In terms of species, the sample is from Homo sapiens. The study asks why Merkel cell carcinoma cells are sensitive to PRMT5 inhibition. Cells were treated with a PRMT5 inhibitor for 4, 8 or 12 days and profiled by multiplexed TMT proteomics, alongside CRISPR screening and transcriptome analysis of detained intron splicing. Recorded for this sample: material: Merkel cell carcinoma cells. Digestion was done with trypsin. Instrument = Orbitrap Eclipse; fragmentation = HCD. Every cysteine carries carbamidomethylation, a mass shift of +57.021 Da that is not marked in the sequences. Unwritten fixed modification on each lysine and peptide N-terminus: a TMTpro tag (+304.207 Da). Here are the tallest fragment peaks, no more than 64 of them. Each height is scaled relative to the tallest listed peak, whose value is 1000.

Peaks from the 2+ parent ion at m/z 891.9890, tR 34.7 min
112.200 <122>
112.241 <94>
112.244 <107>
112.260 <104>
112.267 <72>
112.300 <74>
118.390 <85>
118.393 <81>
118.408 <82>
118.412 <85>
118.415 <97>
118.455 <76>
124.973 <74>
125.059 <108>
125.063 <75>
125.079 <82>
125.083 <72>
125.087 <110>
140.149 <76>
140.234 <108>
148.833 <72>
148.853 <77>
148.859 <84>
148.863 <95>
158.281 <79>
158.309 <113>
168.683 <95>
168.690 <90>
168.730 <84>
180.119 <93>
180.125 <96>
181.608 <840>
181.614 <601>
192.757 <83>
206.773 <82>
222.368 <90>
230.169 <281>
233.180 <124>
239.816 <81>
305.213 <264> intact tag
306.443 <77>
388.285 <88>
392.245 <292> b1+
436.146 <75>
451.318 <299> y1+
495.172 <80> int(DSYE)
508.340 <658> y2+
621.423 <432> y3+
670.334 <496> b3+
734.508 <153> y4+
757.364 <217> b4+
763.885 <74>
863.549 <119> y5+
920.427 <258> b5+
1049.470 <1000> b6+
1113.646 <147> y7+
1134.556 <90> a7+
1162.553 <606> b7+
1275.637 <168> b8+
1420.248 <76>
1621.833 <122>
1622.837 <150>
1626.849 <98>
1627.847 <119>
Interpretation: SYDSYEILGK 0.99
Chemical formula: C69[13C]14H129N13[15N]4O25
Calculated mass: 1781.9697 Da
Precursor mass error: -3.5 ppm
Species: Homo sapiens